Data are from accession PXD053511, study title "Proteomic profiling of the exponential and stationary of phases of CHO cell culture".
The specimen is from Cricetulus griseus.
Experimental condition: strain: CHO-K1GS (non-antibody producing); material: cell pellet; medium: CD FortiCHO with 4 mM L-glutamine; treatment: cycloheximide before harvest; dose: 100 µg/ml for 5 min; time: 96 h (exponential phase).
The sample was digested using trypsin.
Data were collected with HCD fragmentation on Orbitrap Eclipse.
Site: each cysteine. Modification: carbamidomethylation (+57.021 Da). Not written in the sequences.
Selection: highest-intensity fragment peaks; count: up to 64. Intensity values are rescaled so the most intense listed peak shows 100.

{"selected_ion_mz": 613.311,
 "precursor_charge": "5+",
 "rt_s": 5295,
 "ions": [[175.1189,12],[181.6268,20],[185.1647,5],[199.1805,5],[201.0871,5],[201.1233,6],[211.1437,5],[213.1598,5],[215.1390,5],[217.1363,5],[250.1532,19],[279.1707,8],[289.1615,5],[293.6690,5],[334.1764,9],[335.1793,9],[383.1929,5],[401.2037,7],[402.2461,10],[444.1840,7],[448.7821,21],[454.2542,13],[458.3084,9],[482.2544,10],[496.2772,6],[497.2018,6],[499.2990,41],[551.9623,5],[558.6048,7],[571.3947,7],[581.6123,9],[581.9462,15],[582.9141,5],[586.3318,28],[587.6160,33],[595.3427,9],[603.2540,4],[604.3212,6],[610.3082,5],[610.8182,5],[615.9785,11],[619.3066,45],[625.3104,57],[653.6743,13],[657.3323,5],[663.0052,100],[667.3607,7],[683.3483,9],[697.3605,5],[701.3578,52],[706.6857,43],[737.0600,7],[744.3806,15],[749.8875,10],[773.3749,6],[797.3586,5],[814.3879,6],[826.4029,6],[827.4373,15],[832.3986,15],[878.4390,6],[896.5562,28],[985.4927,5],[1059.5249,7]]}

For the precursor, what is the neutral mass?
3061.519 Da, calculated as (m/z − 1.00728) × 5.

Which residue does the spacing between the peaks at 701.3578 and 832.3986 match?
Observed difference: 131.0408. Matching residue: methionine (M). Residue mass: 131.0405.

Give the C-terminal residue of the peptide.
Residue: arginine (R).

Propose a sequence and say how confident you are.
- N[Deamidated]GRDPGEVRPDITHQSLLMLMDSPLNR | 0.98

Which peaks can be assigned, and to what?
175.12 is y1 | 201.12 is int SL | 211.14 is int PL | 215.14 is int IT | 250.15 is y4 2+ | 289.16 is y2 | 293.67 is y5 2+ | 383.19 is int PGEV | 402.25 is y3 | 444.18 is b4 | 499.30 is y4 | 558.60 is b15 3+ | 586.33 is y5 | 587.62 is b16 3+ | 625.31 is b17 3+ | 663.01 is b18 3+ | 683.35 is y6-H2O | 701.36 is y6 | 706.69 is b19 3+ | 744.38 is b20 3+ | 773.37 is b14 2+ | 814.39 is y7-H2O | 826.40 is b22 3+ | 832.40 is y7 | 985.49 is b18-NH3 2+ | 1059.52 is b19 2+

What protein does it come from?
18S rRNA (pseudouridine(1248)-N1)-methyltransferase (Emg1, G3GUQ7), residues 76 to 102.

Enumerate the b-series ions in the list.
b4, b14, b15, b16, b17, b18, b19, b20 and b22.

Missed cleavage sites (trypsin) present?
1 missed: after R3.